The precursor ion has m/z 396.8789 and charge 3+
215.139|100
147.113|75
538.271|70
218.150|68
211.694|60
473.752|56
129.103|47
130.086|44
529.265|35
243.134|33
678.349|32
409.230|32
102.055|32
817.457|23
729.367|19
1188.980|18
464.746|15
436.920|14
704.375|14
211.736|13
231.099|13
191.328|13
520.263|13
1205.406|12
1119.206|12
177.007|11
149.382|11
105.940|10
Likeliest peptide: LEELSRNEAK (0.99)
Mods: none
Precursor mass error: +0.2 ppm
Backbone bonds with an ion: 6 of 9
Species: Bacillus subtilis
Precursor neutral mass: 1187.615 Da
Order taken from the database: S5-E8
Matched peaks:
- 102.055: Imm-E
- 129.103: y1-H2O
- 130.086: y1-NH3
- 147.113: y1
- 215.139: a2
- 218.150: y2
- 243.134: b2
- 409.230: y7^2+
- 464.746: y8-H2O^2+
- 473.752: y8^2+
- 529.265: y9-H2O^2+
- 538.271: y9^2+
- 704.375: y6
- 817.457: y7

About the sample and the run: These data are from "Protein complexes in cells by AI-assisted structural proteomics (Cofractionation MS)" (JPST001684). Species of origin: Bacillus subtilis subsp. subtilis str. 168. The sample: strain: 168. Digestion: trypsin. The instrument was Q Exactive.